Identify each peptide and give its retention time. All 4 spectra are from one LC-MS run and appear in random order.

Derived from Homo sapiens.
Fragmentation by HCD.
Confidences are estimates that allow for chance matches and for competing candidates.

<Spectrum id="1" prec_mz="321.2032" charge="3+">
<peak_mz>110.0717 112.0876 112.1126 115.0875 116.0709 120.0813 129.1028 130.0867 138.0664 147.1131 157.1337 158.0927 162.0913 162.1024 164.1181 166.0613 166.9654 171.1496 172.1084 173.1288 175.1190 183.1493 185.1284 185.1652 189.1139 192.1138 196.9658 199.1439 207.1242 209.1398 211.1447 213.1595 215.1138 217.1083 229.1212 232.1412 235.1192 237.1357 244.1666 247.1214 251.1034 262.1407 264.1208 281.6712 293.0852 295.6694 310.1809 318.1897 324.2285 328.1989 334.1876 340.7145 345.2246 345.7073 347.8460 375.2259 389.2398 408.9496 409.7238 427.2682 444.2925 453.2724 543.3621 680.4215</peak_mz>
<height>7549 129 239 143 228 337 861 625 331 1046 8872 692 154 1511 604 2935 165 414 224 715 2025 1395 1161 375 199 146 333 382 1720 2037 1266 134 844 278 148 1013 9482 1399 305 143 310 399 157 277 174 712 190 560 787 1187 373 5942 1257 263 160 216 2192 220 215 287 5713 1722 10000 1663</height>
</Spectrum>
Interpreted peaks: 175.1190 [y1], 232.1412 [y2], 345.2246 [y3], 444.2925 [y4], 543.3621 [y5], 680.4215 [y6], 340.7145 [y6^2+], 389.2398 [y7^2+], 185.1284 [b2], 158.0927 [y1-17], 215.1138 [y2-17], 328.1989 [y3-17], 427.2682 [y4-17], 157.1337 [a2], 171.1496 [int(VV-28)], 183.1493 [int(IP-28)], 185.1652 [int(VL-28)], 199.1439 [int(VV)], 207.1242 [int(PH-28)], 209.1398 [int(HV-28)], 211.1447 [int(IP)], 213.1595 [int(VL)], 235.1192 [int(PH)], 237.1357 [int(HV)], 334.1876 [int(PHV)], 110.0717 [H immonium], 112.0876 [R-17 immonium]
Putative IDs:
1. AIPHVVLGR - confident, 99%
RT: 34.0 min

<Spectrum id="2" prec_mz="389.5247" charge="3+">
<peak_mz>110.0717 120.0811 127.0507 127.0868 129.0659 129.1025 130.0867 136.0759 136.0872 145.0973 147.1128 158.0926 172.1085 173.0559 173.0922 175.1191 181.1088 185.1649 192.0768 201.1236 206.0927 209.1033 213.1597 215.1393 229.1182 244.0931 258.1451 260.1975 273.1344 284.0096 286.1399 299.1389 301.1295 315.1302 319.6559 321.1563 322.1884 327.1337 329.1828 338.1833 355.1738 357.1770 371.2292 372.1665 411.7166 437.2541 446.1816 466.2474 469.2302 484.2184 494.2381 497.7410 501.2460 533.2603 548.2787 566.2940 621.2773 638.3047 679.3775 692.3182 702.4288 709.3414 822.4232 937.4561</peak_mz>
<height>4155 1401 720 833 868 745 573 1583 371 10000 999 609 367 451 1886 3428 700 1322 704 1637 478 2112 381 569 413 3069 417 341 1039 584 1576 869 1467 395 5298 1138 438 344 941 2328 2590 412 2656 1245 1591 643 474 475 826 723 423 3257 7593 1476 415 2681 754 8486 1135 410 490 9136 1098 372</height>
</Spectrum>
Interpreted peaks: 175.1191 [y1], 338.1833 [y2], 501.2460 [y3], 638.3047 [y4], 319.6559 [y4^2+], 709.3414 [y5], 355.1738 [y5^2+], 822.4232 [y6], 411.7166 [y6^2+], 937.4561 [y7], 469.2302 [y7^2+], 497.7410 [y8^2+], 533.2603 [y9^2+], 173.0922 [b2], 158.0926 [y1-17], 321.1563 [y2-17], 484.2184 [y3-17], 621.2773 [y4-17], 692.3182 [y5-17], 327.1337 [b4-18], 145.0973 [a2], 129.0659 [int(AG)], 173.0559 [int(GD)], 181.1088 [int(AH-28)], 201.1236 [int(DI-28)], 209.1033 [int(AH)], 229.1182 [int(DI)], 244.0931 [int(AGD)], 273.1344 [int(HY-28)], 286.1399 [int(GDI)], 301.1295 [int(HY)], 322.1884 [int(IAH)], 357.1770 [int(AGDI)], 372.1665 [int(AHY)], 110.0717 [H immonium], 136.0759 [Y immonium]
Putative IDs:
1. TAGDIAHYYR - confident, 99%
RT: 30.6 min

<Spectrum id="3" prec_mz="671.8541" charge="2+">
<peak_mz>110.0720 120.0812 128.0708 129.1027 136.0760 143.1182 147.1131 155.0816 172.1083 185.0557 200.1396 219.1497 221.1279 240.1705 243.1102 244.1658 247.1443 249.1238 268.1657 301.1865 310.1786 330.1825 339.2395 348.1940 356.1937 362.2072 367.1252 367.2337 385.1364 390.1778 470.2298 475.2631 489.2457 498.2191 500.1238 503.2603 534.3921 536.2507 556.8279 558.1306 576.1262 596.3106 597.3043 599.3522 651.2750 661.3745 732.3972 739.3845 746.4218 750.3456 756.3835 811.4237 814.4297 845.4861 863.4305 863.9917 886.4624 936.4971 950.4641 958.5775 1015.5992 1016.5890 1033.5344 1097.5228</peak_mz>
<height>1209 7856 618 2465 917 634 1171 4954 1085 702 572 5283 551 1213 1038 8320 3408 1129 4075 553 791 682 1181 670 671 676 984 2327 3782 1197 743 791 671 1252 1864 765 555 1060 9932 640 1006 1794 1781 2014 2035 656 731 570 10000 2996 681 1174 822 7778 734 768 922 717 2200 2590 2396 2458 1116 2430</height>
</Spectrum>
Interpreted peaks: 147.1131 [y1], 244.1658 [y2], 599.3522 [y5], 746.4218 [y6], 845.4861 [y7], 958.5775 [y8], 1015.5992 [y9], 556.8279 [y10^2+], 385.1364 [b4], 498.2191 [b5], 129.1027 [y1-18], 339.2395 [y3-18], 367.1252 [b4-18], 155.0816 [int(PG)], 219.1497 [int(VF-28)], 243.1102 [int(NQ)], 247.1443 [int(VF)], 268.1657 [int(PGL)], 356.1937 [int(NQL)], 367.2337 [int(PGLV)], 390.1778 [int(FNQ)], 489.2457 [int(VFNQ)], 503.2603 [int(FNQL)], 120.0812 [F immonium]
Putative IDs:
1. DDPGLVFNQLPK - confident, 99%
RT: 45.2 min

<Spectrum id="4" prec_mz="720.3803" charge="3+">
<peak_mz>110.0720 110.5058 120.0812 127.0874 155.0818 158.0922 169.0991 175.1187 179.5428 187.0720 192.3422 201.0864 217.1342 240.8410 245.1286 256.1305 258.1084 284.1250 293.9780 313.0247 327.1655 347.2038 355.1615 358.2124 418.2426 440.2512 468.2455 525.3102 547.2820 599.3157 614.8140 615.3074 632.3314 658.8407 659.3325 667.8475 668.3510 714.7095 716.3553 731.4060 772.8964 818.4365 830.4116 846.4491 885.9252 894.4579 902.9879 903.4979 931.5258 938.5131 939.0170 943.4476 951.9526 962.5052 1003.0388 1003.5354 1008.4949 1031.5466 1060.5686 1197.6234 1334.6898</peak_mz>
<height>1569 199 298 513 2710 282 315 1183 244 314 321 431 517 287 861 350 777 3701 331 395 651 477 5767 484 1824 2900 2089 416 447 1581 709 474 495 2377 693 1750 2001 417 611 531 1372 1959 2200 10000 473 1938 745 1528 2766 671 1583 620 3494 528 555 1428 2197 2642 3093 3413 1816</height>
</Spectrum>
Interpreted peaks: 175.1187 [y1], 347.2038 [y3], 418.2426 [y4], 547.2820 [y5], 731.4060 [y7], 818.4365 [y8], 931.5258 [y9], 1060.5686 [y10], 1197.6234 [y11], 599.3157 [y11^2+], 1334.6898 [y12], 667.8475 [y12^2+], 846.4491 [y15^2+], 902.9879 [y16^2+], 938.5131 [y17^2+], 1003.0388 [y18^2+], 1031.5466 [y19^2+], 155.0818 [b2], 284.1250 [b3], 355.1615 [b4], 468.2455 [b5], 962.5052 [b9], 614.8140 [b11^2+], 158.0922 [y1-17], 658.8407 [y12-18^2+], 659.3325 [y12-17^2+], 127.0874 [a2], 256.1305 [a3], 327.1655 [a4], 440.2512 [a5], 714.7095 [precursor-17^3+], 187.0720 [int(GE)], 201.0864 [int(EA)], 217.1342 [int(PF-28)], 245.1286 [int(PF)], 258.1084 [int(GEA)], 358.2124 [int(LPF)], 632.3314 [int(PFIHH)], 110.0720 [H immonium], 120.0812 [F immonium], 668.3510 [y12^2+ isotope]
Putative IDs:
1. PGEALPFIHHELSALEAATR - confident, 99%
RT: 57.7 min